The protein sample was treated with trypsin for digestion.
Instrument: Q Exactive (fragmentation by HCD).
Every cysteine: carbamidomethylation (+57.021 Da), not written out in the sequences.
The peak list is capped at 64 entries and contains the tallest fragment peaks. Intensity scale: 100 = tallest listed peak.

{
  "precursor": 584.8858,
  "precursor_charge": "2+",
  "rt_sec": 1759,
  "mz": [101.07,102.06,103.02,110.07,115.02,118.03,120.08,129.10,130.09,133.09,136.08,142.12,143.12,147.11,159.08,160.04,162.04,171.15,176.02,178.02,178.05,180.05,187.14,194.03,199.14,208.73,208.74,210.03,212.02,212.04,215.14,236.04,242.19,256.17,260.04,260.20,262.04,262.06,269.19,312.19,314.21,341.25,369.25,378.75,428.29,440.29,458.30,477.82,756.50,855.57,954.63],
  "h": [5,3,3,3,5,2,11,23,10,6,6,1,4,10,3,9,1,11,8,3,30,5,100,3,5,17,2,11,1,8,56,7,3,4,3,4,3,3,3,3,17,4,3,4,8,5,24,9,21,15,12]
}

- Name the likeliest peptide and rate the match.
  TIVVGLKPTIK
Assignment confidence: 0.99

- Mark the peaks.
  147.11 is y1; 260.20 is y2; 458.30 is y4; 756.50 is y7; 378.75 is y7^2; 855.57 is y8; 428.29 is y8^2; 954.63 is y9; 477.82 is y9^2; 215.14 is b2; 314.21 is b3; 129.10 is y1-H2O; 130.09 is y1-NH3; 242.19 is y2-H2O; 440.29 is y4-H2O; 187.14 is a2; 171.15 is int. VV-CO; 199.14 is int. VV; 256.17 is int. VVG; 312.19 is int. PTI; 369.25 is int. IVVG

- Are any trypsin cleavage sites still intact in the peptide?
  Missed sites: 0.